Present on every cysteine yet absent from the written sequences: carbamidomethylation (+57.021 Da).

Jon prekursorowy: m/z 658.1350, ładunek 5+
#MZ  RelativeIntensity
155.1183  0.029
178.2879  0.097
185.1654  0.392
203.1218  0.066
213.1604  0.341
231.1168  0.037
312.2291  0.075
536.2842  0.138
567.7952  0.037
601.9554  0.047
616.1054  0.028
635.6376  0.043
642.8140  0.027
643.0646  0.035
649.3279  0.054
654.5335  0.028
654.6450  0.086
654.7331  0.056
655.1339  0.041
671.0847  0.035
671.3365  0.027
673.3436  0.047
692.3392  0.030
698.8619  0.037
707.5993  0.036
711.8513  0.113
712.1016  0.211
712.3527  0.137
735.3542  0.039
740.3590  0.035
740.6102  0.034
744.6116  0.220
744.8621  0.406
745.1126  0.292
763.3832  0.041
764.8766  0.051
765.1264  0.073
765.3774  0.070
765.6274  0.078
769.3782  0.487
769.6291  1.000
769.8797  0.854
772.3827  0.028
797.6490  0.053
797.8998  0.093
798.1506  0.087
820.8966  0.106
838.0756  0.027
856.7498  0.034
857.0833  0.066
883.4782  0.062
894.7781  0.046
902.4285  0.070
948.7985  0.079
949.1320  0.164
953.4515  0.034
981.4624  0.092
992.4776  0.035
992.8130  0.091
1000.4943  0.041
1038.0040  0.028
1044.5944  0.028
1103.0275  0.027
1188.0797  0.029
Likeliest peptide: VLVMYLGHAVELGTYDEVYHNPLHPYTR (confidence 99%)
Modified residues: none
Elemental formula: C152H224N38O42S
Backbone bonds with an ion: 17 of 27
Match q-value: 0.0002
Protein match: Oligopeptide transport ATP-binding protein OppF (oppF, P77737)
Position in protein: 235-262
Residues the ladder does not order: V1-L2, Y5-L6, G7-V10, H20-N21, P22-L23, P25-R28
Peaks accounted for: 185.1654 -> a2, 213.1604 -> b2, 312.2291 -> b3, 536.2842 -> y4, 567.7952 -> y9 2+, 601.9554 -> y14 3+, 635.6376 -> y15 3+, 649.3279 -> y10 2+, 654.5335 -> precursor-H2O 5+, 654.6450 -> y16 3+, 654.7331 -> precursor-NH3 5+, 673.3436 -> y5, 692.3392 -> y17 3+, 698.8619 -> y11 2+, 735.3542 -> y18 3+, 763.3832 -> y12 2+, 820.8966 -> y13 2+, 856.7498 -> y22 3+, 857.0833 -> y22 3+ 13C, 883.4782 -> y7, 902.4285 -> y14 2+, 948.7985 -> y24 3+, 949.1320 -> y24 3+ 13C, 981.4624 -> y16 2+, 992.4776 -> y25 3+, 992.8130 -> y25 3+ 13C, 1038.0040 -> y17 2+

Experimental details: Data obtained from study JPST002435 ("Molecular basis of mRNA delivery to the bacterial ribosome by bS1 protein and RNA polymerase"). The analysed material came from Escherichia coli. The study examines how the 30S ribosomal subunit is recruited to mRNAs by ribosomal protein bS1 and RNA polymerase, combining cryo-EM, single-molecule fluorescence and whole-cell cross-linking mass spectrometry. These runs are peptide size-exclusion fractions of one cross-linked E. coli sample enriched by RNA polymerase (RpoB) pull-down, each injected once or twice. Recorded for this sample: fraction: peptide SEC fraction 7. The proteins underwent trypsin digestion. Spectra from Orbitrap Fusion Lumos, fragmentation method HCD.